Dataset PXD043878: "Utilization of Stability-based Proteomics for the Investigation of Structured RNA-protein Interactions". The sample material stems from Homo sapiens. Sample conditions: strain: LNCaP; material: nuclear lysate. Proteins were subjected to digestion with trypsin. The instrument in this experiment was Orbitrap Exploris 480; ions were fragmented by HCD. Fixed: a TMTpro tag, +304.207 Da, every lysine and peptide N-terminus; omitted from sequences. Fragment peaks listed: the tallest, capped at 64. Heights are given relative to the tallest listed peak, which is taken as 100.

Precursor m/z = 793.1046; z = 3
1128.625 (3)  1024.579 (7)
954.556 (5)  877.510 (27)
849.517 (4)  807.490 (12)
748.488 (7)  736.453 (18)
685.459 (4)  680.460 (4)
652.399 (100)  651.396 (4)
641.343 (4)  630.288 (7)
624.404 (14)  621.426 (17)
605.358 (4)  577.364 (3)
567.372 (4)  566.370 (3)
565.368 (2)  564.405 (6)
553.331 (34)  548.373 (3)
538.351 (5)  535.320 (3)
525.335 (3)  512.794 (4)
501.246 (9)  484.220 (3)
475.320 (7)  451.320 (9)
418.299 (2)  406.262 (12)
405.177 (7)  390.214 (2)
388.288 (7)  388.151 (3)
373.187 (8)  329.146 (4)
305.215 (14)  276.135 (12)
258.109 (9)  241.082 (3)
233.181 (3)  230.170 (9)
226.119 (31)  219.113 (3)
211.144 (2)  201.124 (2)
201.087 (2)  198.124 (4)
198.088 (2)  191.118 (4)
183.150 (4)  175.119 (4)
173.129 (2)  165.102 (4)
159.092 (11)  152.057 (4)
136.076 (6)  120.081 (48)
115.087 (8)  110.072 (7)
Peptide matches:
1) TFVPQFQEAAFAN(deam)GKL (secure, 99%)
Mods: deamidation on N13
Elemental formula: C99[13C]14H171N21[15N]4O30
Theoretical neutral mass: 2376.2975 Da
Backbone bonds with an ion: 10 of 15
Species: Homo sapiens
Neutral mass: 2376.292 Da
Order not shown by the fragments: P4-Q5, Q7-A10, K15-L16
Peaks accounted for:
652.40  b3
120.08  Imm-F
553.33  b2
226.12  int. PQ
877.51  b5
736.45  y4
621.43  y3
624.40  a3
305.22  intact tag
807.49  y5
276.14  int. QF
406.26  b1
501.25  int. PQFQ
258.11  int. QE
373.19  int. PQF
1024.58  b6
630.29  int. PQFQE
405.18  int. FQE
564.41  y2
954.56  y6
198.12  int. PQ-CO
329.15  int. QEA
191.12  int. AF-CO
849.52  a5
605.36  int. N(deam)GK
535.32  b2-H2O
219.11  int. AF
525.34  a2
201.09  int. EA